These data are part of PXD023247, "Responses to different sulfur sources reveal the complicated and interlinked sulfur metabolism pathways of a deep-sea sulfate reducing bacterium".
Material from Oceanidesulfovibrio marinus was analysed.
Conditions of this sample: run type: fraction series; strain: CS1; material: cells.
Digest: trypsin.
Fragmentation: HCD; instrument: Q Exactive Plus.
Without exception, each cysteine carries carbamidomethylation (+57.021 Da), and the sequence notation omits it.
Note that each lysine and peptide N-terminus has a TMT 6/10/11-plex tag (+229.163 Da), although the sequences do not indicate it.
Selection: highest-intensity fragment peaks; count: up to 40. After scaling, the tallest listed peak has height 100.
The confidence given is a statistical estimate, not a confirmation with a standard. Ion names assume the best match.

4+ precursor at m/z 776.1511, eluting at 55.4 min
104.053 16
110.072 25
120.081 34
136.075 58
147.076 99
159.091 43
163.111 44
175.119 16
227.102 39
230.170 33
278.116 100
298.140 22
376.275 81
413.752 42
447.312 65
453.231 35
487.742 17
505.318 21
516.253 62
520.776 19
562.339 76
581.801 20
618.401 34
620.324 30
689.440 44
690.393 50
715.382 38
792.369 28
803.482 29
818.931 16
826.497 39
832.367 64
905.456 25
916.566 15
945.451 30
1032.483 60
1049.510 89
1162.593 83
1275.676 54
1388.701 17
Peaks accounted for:
m/z 136.08: Imm-Y
m/z 159.09: Imm-W
m/z 230.17: whole tag
m/z 298.14: internal PEA
m/z 376.28: y1
m/z 447.31: y2
m/z 562.34: y3
m/z 690.39: y4
m/z 803.48: y5
m/z 832.37: b5
m/z 916.57: y6
m/z 945.45: b6
m/z 1032.48: b7
Likeliest peptide: ADDWDLSPEATTTYNYLLLQDAK [90%]
Molecular formula: C134[13C]8H215N29[15N]2O46
Monoisotopic mass: 3100.5647 Da
Error: +3.4 ppm
Cleavages seen: 9 of 22
Order not shown by the fragments: A1-D5, P8-L17